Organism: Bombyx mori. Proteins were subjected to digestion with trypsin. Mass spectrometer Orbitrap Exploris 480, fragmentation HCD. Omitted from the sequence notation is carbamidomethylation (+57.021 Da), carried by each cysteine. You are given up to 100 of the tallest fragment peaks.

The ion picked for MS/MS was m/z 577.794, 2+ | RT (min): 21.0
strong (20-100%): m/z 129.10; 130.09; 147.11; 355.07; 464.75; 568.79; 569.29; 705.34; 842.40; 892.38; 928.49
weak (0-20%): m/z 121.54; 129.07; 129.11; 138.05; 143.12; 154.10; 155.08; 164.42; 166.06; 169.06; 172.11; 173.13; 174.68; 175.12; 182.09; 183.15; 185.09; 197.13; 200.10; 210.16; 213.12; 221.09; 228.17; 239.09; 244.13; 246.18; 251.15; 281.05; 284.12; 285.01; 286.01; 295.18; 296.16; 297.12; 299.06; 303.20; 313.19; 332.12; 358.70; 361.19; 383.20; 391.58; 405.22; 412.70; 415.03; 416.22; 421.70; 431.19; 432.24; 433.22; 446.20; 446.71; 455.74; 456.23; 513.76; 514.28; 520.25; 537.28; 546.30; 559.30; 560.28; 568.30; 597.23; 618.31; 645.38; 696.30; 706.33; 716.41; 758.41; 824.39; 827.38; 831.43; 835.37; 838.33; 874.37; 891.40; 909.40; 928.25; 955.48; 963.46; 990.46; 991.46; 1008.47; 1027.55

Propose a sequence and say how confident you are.
QALHSGEEGVK
Posterior probability: 0.99
Alternative assignments: none

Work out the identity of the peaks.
{"129.10": "y1-18", "130.09": "y1-17", "147.11": "y1", "172.11": "a2", "182.09": "b2-18", "200.10": "b2", "228.17": "y2-18", "246.18": "y2", "251.15": "internal LH", "295.18": "b3-18", "296.16": "b3-17", "303.20": "y3", "313.19": "b3", "412.70": "y8-18(2+)", "421.70": "y8(2+)", "432.24": "y4", "433.22": "b4-17", "446.20": "b9-18(2+)", "513.76": "y10(2+)", "520.25": "b5-17", "537.28": "b5", "568.79": "precursor-18(2+)", "569.29": "precursor-17(2+)", "618.31": "y6", "705.34": "y7", "824.39": "y8-18", "835.37": "b8-17", "842.40": "y8", "891.40": "b9-18", "892.38": "b9-17", "909.40": "b9", "955.48": "y9", "990.46": "b10-18", "991.46": "b10-17", "1008.47": "b10"}